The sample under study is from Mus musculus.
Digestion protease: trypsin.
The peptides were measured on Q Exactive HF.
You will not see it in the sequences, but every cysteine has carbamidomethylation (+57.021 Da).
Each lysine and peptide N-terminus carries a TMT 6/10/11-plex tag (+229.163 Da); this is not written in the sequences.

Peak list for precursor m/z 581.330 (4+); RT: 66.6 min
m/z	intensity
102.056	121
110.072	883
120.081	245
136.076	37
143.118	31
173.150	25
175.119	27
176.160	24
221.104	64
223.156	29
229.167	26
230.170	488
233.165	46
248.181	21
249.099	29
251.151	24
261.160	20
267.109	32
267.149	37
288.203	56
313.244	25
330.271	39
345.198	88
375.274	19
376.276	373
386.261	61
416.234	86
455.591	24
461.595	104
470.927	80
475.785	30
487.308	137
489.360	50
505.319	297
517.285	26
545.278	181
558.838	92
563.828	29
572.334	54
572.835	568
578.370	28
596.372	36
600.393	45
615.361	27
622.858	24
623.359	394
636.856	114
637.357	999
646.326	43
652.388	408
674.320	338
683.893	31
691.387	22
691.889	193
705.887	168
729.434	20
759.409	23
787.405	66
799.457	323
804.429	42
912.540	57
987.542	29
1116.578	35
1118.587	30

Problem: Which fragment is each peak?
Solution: imm(E) 102.056, imm(H) 110.072, imm(F) 120.081, int(HL-CO) 223.156, whole tag 230.170, int(LF-CO) 233.165, int(EH-H2O) 249.099, int(HL) 251.151, int(LF) 261.160, int(EH) 267.109, b1 345.198, y1 376.276, b2 416.234, b8+++ 470.927, y2-H2O 487.308, y2 505.319, a3 517.285, b3 545.278, b6-H2O++ 563.828, b6++ 572.835, int(EIK) 600.393, b7++ 637.357, a4 646.326, y3 652.388, b4 674.320, b8++ 705.887, int(EEIK) 729.434, a5 759.409, b5 787.405, y4 799.457, y5 912.540

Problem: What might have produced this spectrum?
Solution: {"DAEEIKEHLFFEK": 0.99}

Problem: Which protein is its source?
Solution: Ribosomal protein S6 kinase alpha-5 (Rps6ka5, Q8C050), residues 307 to 319.

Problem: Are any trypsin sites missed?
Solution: It contains 1, located after K6.

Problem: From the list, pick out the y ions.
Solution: y1, y2, y3, y4 and y5.

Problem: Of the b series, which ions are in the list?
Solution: b1, b2, b3, b4, b5, b6, b7 and b8.